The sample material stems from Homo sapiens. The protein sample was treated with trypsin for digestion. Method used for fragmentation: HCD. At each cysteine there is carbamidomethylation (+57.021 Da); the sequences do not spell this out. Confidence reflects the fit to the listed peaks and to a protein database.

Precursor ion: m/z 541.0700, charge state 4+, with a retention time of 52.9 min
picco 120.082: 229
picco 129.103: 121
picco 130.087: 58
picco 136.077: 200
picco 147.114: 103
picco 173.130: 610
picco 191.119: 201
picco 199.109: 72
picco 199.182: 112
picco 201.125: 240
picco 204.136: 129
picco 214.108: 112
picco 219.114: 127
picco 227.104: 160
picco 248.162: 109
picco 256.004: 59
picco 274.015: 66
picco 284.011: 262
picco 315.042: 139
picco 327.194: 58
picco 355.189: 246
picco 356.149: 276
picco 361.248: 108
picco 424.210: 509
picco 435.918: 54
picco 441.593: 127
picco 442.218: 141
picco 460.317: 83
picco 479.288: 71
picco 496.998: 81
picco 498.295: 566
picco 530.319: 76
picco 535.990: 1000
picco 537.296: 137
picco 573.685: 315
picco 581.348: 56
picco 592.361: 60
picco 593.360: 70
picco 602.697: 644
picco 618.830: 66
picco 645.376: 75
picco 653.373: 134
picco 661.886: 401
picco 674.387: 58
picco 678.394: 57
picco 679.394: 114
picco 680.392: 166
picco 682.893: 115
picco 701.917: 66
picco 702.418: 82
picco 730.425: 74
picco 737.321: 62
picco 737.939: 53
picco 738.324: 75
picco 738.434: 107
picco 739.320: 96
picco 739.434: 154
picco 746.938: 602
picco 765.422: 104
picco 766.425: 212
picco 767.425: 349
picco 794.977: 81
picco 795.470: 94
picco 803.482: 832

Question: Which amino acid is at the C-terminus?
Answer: Lysine, K.

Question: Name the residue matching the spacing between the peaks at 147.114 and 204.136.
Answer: The difference is 57.022, which corresponds to glycine (G), residue mass 57.021.

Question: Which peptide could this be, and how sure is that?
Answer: EILSILGLPHRPRPHLQGK (90%)

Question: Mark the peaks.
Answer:
* 535.990 = y14+++
* 803.482 = y14++
* 602.697 = y16+++
* 173.130 = int LS-CO
* 746.938 = y13++
* 498.295 = y13+++
* 661.886 = y11++
* 573.685 = y15+++
* 201.125 = int LS
* 653.373 = y11-NH3++
* 204.136 = y2
* 441.593 = y11+++
* 129.103 = y1-H2O
* 679.394 = y6
* 147.114 = y1
* 479.288 = y12+++
* 130.087 = y1-NH3